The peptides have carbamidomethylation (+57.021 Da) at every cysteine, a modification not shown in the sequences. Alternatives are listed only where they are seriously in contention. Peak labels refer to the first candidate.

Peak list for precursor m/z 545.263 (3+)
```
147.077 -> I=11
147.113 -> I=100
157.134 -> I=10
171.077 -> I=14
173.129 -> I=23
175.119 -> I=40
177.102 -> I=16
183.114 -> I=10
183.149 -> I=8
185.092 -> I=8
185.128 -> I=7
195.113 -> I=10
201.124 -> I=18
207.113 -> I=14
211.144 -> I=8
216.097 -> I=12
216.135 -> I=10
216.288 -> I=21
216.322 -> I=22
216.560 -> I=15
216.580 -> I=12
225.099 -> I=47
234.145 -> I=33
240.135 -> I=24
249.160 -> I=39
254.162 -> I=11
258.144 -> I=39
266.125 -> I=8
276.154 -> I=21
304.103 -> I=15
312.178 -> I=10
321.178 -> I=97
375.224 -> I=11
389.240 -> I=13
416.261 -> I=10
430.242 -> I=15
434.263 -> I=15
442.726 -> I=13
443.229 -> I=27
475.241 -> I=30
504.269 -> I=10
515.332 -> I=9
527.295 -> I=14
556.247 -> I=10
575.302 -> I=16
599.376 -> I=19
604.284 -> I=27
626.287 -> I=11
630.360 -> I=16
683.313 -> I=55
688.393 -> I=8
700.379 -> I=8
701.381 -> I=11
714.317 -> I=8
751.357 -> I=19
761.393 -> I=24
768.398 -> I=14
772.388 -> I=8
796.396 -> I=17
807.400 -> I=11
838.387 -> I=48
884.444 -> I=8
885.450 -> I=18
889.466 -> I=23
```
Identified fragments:
y1+ +R: 175.119
y2+ +H: 312.178
y3+ +Y: 475.241
y4+ +E: 604.284
y5+ +F: 751.357
y6+ +S: 838.387
b2+ +RP: 254.162
b5+ +QED: 626.287
b6+ +G: 683.313
b7+ +I: 796.396
a7+: 768.398
internal-GIS-H2O: 240.135
internal-GIS: 258.144
Shortlist:
1) RPQEDGISFEYHR (prob. 99%)
Formula: C71H104N22O23
Monoisotopic mass: 1632.7645 Da
Bond coverage: 9 of 12
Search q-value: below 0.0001
Neutral mass: 1632.767 Da
Stretches of unproven order: R1-P2, Q3-D5

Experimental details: Biological source: Bos taurus. Frozen pituitary tissue was bead-homogenised and the protein extracted, then digested with the PreOmics iST kit. Label-free LC-MS/MS used an M-Class UPLC coupled to a Q Exactive HF-X in random order. Proteins were quantified with MaxQuant. The sample: material: anterior pituitary; time: 21 weeks of age. Digestion of the proteins employed trypsin. The technique used to fragment the peptides was HCD.